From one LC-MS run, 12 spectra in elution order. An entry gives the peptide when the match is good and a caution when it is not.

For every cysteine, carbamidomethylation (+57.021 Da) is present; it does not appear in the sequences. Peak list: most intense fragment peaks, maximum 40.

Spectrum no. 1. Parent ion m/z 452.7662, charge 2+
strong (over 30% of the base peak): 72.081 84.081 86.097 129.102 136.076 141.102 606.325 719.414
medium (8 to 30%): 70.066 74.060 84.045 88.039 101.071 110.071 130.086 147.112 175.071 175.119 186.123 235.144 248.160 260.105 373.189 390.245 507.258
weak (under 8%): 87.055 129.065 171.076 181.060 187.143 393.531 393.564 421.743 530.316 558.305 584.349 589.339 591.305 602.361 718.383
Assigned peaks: -
Matches: none found

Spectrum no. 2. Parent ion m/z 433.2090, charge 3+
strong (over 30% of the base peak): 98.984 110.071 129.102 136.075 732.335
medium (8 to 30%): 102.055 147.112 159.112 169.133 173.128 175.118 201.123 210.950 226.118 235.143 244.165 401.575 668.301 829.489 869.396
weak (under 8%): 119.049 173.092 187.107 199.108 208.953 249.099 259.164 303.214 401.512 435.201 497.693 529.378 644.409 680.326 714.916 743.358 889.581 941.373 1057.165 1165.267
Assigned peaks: 102.055 = E immonium | 110.071 = H immonium | 129.102 = y1-H2O+ | 147.112 = y1+ | 173.128 = a2+ | 201.123 = b2+ | 244.165 = y2+ | 435.201 = y7++ | 732.335 = y6+ | 869.396 = y7+
Matches:
1) LSVEHCVDNPK	0.80
2) another sequence or form	0.20

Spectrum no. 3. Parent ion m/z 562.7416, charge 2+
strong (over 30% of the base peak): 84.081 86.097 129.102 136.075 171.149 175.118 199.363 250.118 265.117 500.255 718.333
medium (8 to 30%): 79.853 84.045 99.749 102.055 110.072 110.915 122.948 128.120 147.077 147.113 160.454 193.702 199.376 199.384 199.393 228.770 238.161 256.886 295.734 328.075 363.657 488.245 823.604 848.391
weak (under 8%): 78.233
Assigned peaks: -
Matches: no reliable match

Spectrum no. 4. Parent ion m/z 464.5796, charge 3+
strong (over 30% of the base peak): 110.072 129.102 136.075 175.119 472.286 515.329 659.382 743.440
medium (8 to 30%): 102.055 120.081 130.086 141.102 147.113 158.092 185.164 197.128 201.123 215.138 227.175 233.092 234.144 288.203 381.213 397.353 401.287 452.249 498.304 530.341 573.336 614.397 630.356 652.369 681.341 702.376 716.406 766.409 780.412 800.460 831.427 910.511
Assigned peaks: 102.055 = E immonium | 110.072 = H immonium | 158.092 = y1-NH3+ | 175.119 = y1+ | 197.128 = a2+ | 530.341 = y4+ | 659.382 = y5+
Matches:
1) [Gln->pyro-Glu]-QLIEEHENLKR	0.60
2) another sequence or form	0.40
Probably mixed in: QGEVNLIR [z=2] - 288.203 = y2+ | 401.287 = y3+ | 515.329 = y4+ | 614.397 = y5+ | 743.440 = y6+ | 800.460 = y7+

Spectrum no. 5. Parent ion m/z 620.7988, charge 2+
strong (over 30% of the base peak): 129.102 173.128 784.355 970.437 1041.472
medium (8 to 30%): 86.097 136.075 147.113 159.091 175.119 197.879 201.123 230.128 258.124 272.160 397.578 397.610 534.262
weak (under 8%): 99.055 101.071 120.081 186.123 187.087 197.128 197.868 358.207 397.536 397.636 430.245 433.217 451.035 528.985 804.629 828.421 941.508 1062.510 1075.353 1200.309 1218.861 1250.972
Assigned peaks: -
Matches: no confident match
Seems to contain ions of: TVAWYSTNSGR [z=2] - 175.119 = y1+ | 201.123 = b2+ | 272.160 = b3+ | 433.217 = y4+ | 534.262 = y5+ | 784.355 = y7+ | 970.437 = y8+ | 1041.472 = y9+

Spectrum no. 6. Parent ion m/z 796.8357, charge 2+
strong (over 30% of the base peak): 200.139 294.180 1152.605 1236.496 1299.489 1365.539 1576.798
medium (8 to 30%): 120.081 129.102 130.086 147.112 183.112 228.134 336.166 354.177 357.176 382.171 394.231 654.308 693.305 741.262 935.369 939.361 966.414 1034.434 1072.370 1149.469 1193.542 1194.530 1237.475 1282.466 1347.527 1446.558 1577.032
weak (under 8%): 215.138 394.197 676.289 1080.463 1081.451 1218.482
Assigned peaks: -
Matches: unknown

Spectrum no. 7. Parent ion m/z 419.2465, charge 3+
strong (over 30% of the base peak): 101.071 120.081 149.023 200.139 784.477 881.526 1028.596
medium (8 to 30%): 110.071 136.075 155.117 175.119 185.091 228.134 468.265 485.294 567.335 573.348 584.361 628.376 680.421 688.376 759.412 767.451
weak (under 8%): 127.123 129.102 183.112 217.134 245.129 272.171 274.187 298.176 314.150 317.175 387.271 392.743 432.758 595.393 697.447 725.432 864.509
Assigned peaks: -
Matches: unassigned

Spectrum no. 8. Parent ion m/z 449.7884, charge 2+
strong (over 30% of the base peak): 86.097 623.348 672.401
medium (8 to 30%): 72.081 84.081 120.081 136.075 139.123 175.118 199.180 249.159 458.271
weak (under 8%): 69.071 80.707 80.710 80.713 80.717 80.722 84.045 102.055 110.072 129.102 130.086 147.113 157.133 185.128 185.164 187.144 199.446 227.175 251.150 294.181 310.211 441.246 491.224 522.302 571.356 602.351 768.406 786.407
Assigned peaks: 72.081 = V immonium | 86.097 = L/I immonium | 175.118 = y1+ | 199.180 = a2+ | 227.175 = b2+ | 310.211 = b3-H2O+ | 441.246 = y4-NH3+ | 458.271 = y4+ | 571.356 = y5+ | 672.401 = y6+
Matches:
1) LITLPSVR	0.75
2) another sequence or form	0.25

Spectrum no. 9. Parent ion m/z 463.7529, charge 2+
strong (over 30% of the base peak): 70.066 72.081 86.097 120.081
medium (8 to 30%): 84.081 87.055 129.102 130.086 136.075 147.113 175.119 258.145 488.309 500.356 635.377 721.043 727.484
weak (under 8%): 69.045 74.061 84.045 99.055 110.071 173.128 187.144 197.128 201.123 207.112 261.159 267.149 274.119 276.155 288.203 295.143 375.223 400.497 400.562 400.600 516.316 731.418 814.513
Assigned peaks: 72.081 = V immonium | 84.045 = E-H2O immonium | 84.081 = K-NH3 immonium | 86.097 = L/I immonium | 120.081 = F immonium | 129.102 = y1-H2O+ | 130.086 = y1-NH3+ | 147.113 = y1+ | 258.145 = y2-H2O+ | 261.159 = internal-FL | 267.149 = internal-FF-CO | 274.119 = b3-H2O+ | 276.155 = y2+ | 295.143 = internal-FF | 375.223 = y3+ | 488.309 = y4+ | 635.377 = y5+
Matches:
1) GSFFLVEK	0.95
Chemical formula: C45H67N9O12; Calculated mass: 925.4909 Da; Backbone bonds with an ion: 5 of 7

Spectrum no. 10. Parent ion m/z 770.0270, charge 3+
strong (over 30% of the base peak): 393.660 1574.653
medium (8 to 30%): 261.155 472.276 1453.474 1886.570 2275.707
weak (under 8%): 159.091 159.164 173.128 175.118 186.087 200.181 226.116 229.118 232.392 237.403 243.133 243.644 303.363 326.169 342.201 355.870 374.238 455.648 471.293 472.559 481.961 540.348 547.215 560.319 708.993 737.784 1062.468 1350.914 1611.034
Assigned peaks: 159.091 = W immonium | 229.118 = b2+ | 261.155 = y2+ | 342.201 = b3+ | 374.238 = y3+ | 560.319 = y4+
Matches:
1) IDLNNDGQITSEEM[Oxidation]TAWINK	0.90
Chemical formula: C97H154N26O37S; Calculated mass: 2307.0689 Da; Backbone bonds with an ion: 5 of 19; Source protein: Reticulocalbin-3 (G4V611); Residues: 82-101

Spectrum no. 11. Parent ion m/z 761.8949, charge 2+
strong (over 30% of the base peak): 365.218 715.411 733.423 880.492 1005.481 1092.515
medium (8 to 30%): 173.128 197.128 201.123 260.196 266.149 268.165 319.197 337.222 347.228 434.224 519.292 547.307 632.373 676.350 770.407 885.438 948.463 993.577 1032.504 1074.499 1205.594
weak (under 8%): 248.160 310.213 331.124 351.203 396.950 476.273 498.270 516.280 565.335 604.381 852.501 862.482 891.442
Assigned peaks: 260.196 = y2+ | 347.228 = y3+ | 498.270 = b4+ | 891.442 = b7+ | 1005.481 = b8+
Matches:
1) NLNRQHQNNGSIK	0.65
2) another sequence or form	0.35

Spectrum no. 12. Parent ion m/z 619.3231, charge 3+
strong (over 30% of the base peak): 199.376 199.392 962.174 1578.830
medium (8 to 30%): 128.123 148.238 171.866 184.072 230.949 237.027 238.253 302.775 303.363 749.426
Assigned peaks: -
Matches: not identified

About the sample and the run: Sample species: Schistosoma mansoni. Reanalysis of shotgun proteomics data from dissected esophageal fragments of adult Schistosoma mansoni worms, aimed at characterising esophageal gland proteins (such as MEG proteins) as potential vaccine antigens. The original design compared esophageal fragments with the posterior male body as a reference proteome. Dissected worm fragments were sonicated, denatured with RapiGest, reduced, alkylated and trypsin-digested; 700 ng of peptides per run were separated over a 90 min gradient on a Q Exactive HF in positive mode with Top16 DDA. Recorded for this sample: material: esophageal fragment of adult worm; time: adult, 45 days after mouse infection. Cleaved with trypsin. For these measurements the instrument was Q Exactive HF.